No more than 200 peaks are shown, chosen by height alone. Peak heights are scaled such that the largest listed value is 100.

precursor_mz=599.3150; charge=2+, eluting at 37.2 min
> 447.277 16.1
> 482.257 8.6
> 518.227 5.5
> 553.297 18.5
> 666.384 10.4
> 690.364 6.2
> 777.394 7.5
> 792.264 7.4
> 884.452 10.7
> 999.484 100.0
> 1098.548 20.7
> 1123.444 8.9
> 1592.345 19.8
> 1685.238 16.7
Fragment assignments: y4 at 482.257; internal DW[Dioxidation]LA at 518.227; y5 at 553.297; y6 at 666.384; y7 at 884.452; y8 at 999.484; y9 at 1098.548
Ranking:
* VVDW[Dioxidation]LASTFK 90%
Modifications: dioxidation on W4
Molecular formula: C56H84N12O17
Monoisotopic mass: 1196.6077 Da
Bond coverage: 6 of 9
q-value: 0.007
Precursor neutral mass: 1196.615 Da

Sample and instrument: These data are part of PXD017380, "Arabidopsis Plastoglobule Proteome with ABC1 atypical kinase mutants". The biological material was derived from Arabidopsis thaliana. Sample details: strain: Col-0; time: 2.5 weeks growth; medium: soil, 16 hour photoperiod. The peptides come from proteins digested with trypsin. For these measurements the instrument was Q Exactive.